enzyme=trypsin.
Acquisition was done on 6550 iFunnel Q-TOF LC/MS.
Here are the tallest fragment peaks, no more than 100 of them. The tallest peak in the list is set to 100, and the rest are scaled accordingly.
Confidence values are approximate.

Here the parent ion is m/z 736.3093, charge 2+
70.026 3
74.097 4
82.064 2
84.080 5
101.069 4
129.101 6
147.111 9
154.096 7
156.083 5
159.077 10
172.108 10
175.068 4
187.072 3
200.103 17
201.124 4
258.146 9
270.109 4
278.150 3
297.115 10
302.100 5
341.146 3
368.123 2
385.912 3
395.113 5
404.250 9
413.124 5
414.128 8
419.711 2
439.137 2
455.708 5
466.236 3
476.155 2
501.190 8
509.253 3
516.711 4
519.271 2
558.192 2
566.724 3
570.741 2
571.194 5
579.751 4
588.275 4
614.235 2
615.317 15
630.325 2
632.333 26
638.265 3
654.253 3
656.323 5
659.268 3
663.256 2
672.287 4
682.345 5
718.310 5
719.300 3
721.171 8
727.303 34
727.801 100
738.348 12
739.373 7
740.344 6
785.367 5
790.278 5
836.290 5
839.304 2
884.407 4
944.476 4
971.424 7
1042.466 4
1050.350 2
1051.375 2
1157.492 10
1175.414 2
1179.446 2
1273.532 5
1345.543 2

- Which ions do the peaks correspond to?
  147.111: y1+ +K
404.250: y3+ +KE
519.271: y4+ +D
682.345: y5+ +Y
884.407: y7+ +SD
971.424: y8+ +S
1042.466: y9+ +A
1157.492: y10+ +D
672.287: y12++ +AD
200.103: b2+ +QA
501.190: b5+ +DDA
790.278: b8+ +SSD
663.256: b12++
129.101: y1-H2O+
258.146: y2-H2O+
570.741: y10-NH3++
297.115: b3-H2O+
413.124: b4-NH3+
571.194: b6-NH3+
1050.350: b10-H2O+
1179.446: b11-NH3+
654.253: b12-H2O++
172.108: a2+
727.303: prec-H2O++
727.801: prec-NH3++
159.077: internal AS
187.072: internal AD
302.100: internal ADD
84.080: immonium K-NH3

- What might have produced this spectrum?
  #1 QADDASSDYDKEK: 99%

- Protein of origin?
  Chaperonin GroEL (groL, G4SW72), residues 352 to 364.

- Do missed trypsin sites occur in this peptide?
  Missed sites: 1, after K11.

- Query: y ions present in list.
  y1, y3, y4, y5, y7, y8, y9, y10 and y12.